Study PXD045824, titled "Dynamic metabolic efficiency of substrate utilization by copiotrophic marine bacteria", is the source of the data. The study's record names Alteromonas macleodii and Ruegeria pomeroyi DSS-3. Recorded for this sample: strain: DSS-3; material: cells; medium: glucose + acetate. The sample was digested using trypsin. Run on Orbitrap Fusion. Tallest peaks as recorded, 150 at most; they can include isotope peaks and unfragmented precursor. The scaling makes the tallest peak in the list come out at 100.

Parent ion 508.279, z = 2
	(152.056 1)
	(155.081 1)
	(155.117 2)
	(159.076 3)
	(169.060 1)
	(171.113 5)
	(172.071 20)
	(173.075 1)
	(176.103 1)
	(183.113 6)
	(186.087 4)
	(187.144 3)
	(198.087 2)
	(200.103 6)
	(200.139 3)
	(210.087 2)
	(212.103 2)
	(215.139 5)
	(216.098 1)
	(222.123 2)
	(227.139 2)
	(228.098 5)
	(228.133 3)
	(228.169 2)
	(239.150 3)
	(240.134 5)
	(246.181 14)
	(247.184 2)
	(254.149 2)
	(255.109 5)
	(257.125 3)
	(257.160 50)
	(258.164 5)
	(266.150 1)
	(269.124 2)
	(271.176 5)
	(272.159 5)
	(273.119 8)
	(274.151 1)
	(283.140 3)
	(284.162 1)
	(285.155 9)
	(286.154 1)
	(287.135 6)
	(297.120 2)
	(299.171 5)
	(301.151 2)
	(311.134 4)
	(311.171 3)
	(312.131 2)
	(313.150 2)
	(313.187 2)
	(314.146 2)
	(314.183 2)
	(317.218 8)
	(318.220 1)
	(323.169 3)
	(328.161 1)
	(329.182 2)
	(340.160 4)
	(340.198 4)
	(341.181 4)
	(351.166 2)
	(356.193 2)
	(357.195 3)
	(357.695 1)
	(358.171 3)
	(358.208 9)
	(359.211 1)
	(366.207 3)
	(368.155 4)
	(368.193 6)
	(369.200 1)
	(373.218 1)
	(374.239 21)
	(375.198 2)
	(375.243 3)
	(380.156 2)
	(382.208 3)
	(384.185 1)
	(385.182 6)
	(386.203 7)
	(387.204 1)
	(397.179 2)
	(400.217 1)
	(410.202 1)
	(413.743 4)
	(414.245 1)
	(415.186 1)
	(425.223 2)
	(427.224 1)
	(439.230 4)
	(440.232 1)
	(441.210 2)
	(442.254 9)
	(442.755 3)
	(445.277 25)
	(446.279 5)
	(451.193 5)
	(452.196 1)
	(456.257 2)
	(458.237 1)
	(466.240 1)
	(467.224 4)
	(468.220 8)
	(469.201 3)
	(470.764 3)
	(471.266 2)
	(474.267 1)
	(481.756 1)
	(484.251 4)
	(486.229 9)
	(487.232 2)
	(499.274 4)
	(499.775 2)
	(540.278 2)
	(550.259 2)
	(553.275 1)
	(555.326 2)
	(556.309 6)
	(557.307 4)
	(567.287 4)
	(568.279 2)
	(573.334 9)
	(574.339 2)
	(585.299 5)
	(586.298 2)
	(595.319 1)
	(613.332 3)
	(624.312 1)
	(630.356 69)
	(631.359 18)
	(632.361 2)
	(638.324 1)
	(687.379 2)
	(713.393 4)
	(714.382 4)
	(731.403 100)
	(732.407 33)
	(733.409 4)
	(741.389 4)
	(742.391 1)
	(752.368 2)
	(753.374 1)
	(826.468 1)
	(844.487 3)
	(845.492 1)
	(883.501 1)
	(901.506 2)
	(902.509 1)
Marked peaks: 246.181 y2 | 317.218 y3 | 374.239 y4 | 445.277 y5 | 573.334 y6 | 630.356 y7 | 731.403 y8 | 366.207 y8(2+) | 844.487 y9 | 901.506 y10 | 172.071 b3 | 285.155 b4 | 386.203 b5 | 228.169 y2-H2O | 556.309 y6-NH3 | 613.332 y7-NH3 | 713.393 y8-H2O | 714.382 y8-NH3 | 413.743 y9-H2O(2+) | 883.501 y10-H2O | 442.254 y10-H2O(2+) | 470.764 y11-H2O(2+) | 368.193 b5-H2O | 553.275 b7-H2O | 624.312 b8-H2O | 752.368 b10-H2O | 257.160 a4 | 358.208 a5 | 499.274 parent-H2O(2+) | 159.076 int. TG | 171.113 int. GL | 186.087 int. GQ | 187.144 int. LT-CO | 200.103 int. QA | 215.139 int. LT | 228.133 int. GGL | 254.149 int. GLT-H2O | 257.125 int. GQA | 269.124 int. TGQ-H2O | 272.159 int. GLT | 287.135 int. TGQ | 299.171 int. AGAV | 314.146 int. GQAG | 328.161 int. QAGA | 329.182 int. GGLT | 358.171 int. TGQA | 400.217 int. LTGQ | 173.075 b3 isotope | 247.184 y2 isotope | 258.164 a4 isotope | 318.220 y3 isotope | 359.211 a5 isotope | 369.200 b5-H2O isotope | 375.243 y4 isotope | 387.204 b5 isotope | 414.245 y9-H2O(2+) isotope | 442.755 y10-H2O(2+) isotope | 446.279 y5 isotope | 471.266 y11-H2O(2+) isotope | 499.775 parent-H2O(2+) isotope | 574.339 y6 isotope | 631.359 y7 isotope | 632.361 y7 2nd isotope | 732.407 y8 isotope | 733.409 y8 2nd isotope | 753.374 b10-H2O isotope | 845.492 y9 isotope | 902.509 y10 isotope
Rank 1: GGGLTGQAGAVK (prob. 0.99)
PTMs: none; Intensity explained: 72%; Cleavages seen: 9 of 11; Protein match: Small ribosomal subunit protein uS9 (rspI, Q5LSS4); Organism: Ruegeria pomeroyi; Residues the ladder does not order: V11-K12